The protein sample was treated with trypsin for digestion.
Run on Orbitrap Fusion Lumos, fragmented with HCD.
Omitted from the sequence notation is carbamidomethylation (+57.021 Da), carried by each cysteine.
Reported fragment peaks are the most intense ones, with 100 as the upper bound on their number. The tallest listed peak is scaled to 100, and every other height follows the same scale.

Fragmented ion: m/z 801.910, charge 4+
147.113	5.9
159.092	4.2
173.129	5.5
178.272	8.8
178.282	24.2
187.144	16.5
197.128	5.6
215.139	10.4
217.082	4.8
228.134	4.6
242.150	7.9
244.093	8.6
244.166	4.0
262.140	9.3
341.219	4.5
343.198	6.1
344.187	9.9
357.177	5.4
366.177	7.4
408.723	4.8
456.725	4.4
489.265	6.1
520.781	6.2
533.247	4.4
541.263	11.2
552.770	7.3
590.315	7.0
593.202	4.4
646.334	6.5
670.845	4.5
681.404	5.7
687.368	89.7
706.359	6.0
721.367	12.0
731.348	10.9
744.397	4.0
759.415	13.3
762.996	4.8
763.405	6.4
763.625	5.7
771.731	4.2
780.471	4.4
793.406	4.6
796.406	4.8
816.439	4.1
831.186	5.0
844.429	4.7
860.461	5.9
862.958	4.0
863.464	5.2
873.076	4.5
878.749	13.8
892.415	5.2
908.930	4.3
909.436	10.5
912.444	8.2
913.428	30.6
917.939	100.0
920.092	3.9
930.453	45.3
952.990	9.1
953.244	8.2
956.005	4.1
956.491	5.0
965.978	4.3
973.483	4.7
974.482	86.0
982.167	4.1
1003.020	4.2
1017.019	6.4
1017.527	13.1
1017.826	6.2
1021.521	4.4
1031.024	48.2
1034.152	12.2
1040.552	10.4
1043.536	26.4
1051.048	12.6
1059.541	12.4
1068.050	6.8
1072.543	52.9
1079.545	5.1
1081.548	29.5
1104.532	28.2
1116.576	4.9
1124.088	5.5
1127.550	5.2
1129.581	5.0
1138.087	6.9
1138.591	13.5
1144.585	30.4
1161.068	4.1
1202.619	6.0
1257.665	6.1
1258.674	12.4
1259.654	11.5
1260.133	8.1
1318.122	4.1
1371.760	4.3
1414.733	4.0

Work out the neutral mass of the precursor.
3203.611 Da. Working: subtract the proton mass 1.00728 from the m/z, then multiply by 4.

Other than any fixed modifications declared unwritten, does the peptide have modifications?
No modification to report.

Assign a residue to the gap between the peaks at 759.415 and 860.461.
Subtraction gives 101.046, which matches the residue mass of threonine (T) (101.048).

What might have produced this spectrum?
NFRDLLTDEPFSRQDIITLQDPTNLDK - secure, 99%

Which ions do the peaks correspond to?
| m/z | ion |
|---|---|
| 147.113 | y1 |
| 262.140 | y2 |
| 489.265 | y4 |
| 590.315 | y5 |
| 687.368 | y6 |
| 344.187 | y6++ |
| 930.453 | y8 |
| 1043.536 | y9 |
| 1144.585 | y10 |
| 1257.665 | y11 |
| 1051.048 | y18++ |
| 533.247 | b4 |
| 646.334 | b5 |
| 759.415 | b6 |
| 860.461 | b7 |
| 1104.532 | b9 |
| 552.770 | b9++ |
| 917.939 | b15++ |
| 974.482 | b16++ |
| 1031.024 | b17++ |
| 1081.548 | b18++ |
| 721.367 | b18+++ |
| 1138.087 | b19++ |
| 912.444 | y8-H2O |
| 913.428 | y8-NH3 |
| 456.725 | y8-H2O++ |
| 1127.550 | y10-NH3 |
| 908.930 | b15-H2O++ |
| 1072.543 | b18-H2O++ |
| 1129.581 | b19-NH3++ |
| 187.144 | int LT-CO |
| 197.128 | int LT-H2O |
| 215.139 | int LT |
| 217.082 | int TD |
| 228.134 | int NL |
| 242.150 | int LQ |
| 244.093 | int QD |
| 343.198 | int TLQ |
| 357.177 | int QDI |
| 541.263 | int PTNLD |
| 731.348 | int PFSRQD |
| 1138.591 | b19++ isotope |

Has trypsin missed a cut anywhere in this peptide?
Yes; the enzyme missed 2, after R3 and R13.

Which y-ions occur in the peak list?
y1, y2, y4, y5, y6, y8, y9, y10, y11 and y18.